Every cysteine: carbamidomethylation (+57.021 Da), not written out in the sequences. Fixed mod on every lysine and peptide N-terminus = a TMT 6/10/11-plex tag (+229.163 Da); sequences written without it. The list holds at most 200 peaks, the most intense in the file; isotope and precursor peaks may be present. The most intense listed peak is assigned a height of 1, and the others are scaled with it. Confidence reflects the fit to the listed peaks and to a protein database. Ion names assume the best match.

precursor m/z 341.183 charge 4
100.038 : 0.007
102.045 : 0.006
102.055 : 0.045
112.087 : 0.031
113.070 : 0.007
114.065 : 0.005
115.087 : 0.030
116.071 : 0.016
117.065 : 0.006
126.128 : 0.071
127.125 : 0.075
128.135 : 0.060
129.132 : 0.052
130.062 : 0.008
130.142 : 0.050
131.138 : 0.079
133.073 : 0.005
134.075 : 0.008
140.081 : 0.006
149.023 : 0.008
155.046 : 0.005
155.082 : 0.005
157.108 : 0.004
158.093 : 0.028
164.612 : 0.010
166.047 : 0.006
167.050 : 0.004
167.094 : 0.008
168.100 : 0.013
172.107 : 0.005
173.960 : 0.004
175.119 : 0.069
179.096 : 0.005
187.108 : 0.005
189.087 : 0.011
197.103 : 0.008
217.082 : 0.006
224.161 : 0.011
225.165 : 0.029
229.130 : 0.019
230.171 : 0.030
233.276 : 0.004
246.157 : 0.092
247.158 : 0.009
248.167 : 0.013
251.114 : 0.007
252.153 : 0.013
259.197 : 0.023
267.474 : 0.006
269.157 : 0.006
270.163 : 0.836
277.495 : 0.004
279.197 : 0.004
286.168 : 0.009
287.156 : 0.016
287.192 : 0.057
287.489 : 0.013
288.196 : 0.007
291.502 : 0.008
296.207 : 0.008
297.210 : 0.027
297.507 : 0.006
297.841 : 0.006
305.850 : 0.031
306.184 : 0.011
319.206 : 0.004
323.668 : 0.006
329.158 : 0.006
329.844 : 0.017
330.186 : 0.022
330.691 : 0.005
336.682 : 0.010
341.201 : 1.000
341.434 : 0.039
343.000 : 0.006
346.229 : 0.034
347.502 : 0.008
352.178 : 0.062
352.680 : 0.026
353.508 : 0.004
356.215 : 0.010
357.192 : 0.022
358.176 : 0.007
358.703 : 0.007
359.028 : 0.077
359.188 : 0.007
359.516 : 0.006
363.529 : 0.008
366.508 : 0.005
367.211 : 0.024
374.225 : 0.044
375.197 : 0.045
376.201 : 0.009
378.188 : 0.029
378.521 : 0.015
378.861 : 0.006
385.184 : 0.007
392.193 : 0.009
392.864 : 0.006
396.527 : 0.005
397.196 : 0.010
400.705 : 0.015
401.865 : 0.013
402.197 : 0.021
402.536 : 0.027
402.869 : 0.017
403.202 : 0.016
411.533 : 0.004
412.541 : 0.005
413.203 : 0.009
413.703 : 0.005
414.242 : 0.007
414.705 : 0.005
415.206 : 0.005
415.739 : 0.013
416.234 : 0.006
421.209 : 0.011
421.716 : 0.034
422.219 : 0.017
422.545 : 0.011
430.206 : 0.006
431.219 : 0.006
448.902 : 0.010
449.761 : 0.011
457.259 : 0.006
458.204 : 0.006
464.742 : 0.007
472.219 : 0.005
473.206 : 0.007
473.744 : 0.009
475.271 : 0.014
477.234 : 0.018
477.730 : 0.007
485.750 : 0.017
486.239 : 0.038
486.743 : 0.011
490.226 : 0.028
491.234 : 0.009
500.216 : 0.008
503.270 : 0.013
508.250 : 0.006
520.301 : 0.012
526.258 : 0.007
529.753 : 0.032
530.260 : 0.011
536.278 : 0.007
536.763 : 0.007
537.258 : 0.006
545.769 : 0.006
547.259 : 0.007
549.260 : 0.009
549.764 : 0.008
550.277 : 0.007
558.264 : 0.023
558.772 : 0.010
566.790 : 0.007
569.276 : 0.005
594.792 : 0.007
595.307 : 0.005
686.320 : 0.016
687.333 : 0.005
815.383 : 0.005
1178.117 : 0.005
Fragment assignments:
175.12 y1
246.16 y2
375.20 y3
490.23 y4
323.67 y5^2+
352.18 y6^2+
287.16 y7^3+
287.19 b1
374.23 b2
503.27 b3
330.19 b4^2+
358.70 b5^2+
291.50 b6^3+
329.84 b7^3+
157.11 y1-H2O
158.09 y1-NH3
229.13 y2-NH3
357.19 y3-H2O
358.18 y3-NH3
179.10 y3-H2O^2+
472.22 y4-H2O
686.32 y6-NH3
421.72 y7-NH3^2+
486.24 y8-NH3^2+
529.75 y9-NH3^2+
356.22 b2-H2O
485.75 b7-NH3^2+
550.28 b8-NH3^2+
259.20 a1
346.23 a2
475.27 a3
336.68 p-H2O^4+
329.16 internal GRD
430.21 internal SERG
458.20 internal GRDE
102.06 imm(E)
112.09 imm(R-NH3)
230.17 whole tag
126.13 reporter
127.13 reporter
128.14 reporter
129.13 reporter
130.14 reporter
131.14 reporter
247.16 y2 iso1
287.49 y7^3+ iso1
288.20 b1 iso1
330.69 b4^2+ iso1
352.68 y6^2+ iso1
376.20 y3 iso1
422.22 y7-NH3^2+ iso1
486.74 y8-NH3^2+ iso1
491.23 y4 iso1
Possible identities:
#1 GSERGRDEAR: confident
Chemical formula: C50[13C]4H93N20[15N]O20
Calculated monoisotopic mass: 1360.7010 Da
Bond coverage: 9 of 9
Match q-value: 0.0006
Protein match: U1 small nuclear ribonucleoprotein 70 kDa (Snrnp70, Q62376)
Stretches of unproven order: none

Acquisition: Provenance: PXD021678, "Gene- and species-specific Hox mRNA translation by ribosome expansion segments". The biological material was derived from Mus musculus. Sample conditions: strain: C3H/10T1/2; material: cell lysate; extract: 4xS1m aptamer RNA pulldown, RNase A eluate. Protease used: trypsin. Mass spectrometer: LTQ Orbitrap Elite. Fragmentation method: HCD.